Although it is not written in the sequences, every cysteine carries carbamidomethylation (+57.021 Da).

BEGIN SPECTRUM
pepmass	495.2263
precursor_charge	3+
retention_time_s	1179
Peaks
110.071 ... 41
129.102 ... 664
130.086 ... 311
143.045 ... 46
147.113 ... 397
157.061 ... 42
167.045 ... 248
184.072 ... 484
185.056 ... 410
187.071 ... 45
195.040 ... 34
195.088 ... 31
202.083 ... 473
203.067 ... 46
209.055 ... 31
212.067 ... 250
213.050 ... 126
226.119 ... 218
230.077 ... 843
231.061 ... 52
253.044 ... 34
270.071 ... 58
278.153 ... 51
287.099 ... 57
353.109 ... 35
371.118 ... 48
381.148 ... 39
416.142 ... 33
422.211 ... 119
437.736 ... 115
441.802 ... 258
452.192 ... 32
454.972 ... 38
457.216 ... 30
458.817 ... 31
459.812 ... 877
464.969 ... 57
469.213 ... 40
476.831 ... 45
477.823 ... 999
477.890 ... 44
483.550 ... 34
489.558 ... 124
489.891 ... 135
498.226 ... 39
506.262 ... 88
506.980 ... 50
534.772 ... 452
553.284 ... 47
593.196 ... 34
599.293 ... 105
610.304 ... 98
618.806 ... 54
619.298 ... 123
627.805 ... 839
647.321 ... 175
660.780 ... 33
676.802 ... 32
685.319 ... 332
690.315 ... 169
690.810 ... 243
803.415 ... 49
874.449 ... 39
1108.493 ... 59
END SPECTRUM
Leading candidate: NDGEGHARPQSGMK, probability 0.99
Mods: none
Mass error: -4.2 ppm
Matched intensity: 58%
Bond coverage: 11 of 13
Taxon: Homo sapiens
Neutral mass: 1482.657 Da
Order not fixed by the main ion series: P9-Q10, S11-G12
Annotated peaks: 110.071 is H immonium | 129.102 is y_1-H2O | 130.086 is y_1-NH3 | 147.113 is y_1 | 187.071 is GE internal | 195.088 is GH internal | 202.083 is a_2 | 212.067 is b_2-H2O | 213.050 is b_2-NH3 | 226.119 is PQ internal | 230.077 is b_2 | 270.071 is b_3-NH3 | 278.153 is y_2 | 287.099 is b_3 | 416.142 is b_4 | 422.211 is y_4 | 437.736 is y_8++ | 457.216 is y_13+++ | 489.558 is precursor-NH3+++ | 489.891 is precursor-NH3+++ 13C | 506.262 is y_9++ | 534.772 is y_10++ | 593.196 is b_6-NH3 | 599.293 is y_11++ | 618.806 is y_12-H2O++ | 619.298 is y_12-NH3++ | 627.805 is y_12++ | 647.321 is y_6 | 660.780 is b_13-NH3++ | 676.802 is y_13-NH3++ | 685.319 is y_13++ | 803.415 is y_7 | 874.449 is y_8

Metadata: The sample originates from Homo sapiens. Fragmented by HCD.